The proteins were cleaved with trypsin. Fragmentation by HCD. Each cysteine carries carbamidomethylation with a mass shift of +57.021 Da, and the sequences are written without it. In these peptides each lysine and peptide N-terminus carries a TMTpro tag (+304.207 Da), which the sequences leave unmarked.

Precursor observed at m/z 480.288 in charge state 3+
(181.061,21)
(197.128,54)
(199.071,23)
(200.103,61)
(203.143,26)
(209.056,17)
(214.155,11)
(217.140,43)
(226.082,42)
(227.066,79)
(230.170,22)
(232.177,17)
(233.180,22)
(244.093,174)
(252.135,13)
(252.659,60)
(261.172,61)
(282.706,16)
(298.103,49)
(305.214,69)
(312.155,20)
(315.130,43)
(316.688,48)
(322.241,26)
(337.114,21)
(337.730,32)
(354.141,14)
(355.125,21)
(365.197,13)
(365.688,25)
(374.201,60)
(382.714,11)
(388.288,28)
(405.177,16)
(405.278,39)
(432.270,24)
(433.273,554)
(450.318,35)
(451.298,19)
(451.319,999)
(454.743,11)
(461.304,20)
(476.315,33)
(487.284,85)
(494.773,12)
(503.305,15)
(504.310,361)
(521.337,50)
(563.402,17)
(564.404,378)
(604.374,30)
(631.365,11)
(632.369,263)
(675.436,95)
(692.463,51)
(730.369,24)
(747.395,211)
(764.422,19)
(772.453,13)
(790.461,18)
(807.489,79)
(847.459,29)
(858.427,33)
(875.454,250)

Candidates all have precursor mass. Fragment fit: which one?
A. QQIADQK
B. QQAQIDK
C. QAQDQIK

Choice C, QAQDQIK.

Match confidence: almost certain, 99%
Ions assigned: 200.103 int. AQ | 244.093 int. QD | 282.706 y2++ | 305.214 whole tag | 315.130 int. AQD | 405.278 a1 | 433.273 b1 | 451.319 y1 | 476.315 a2 | 487.284 b2-NH3 | 504.310 b2 | 564.404 y2 | 604.374 a3 | 632.369 b3 | 675.436 y3-NH3 | 692.463 y3 | 730.369 b4-NH3 | 747.395 b4 | 790.461 y4-NH3 | 807.489 y4 | 847.459 a5 | 858.427 b5-NH3 | 875.454 b5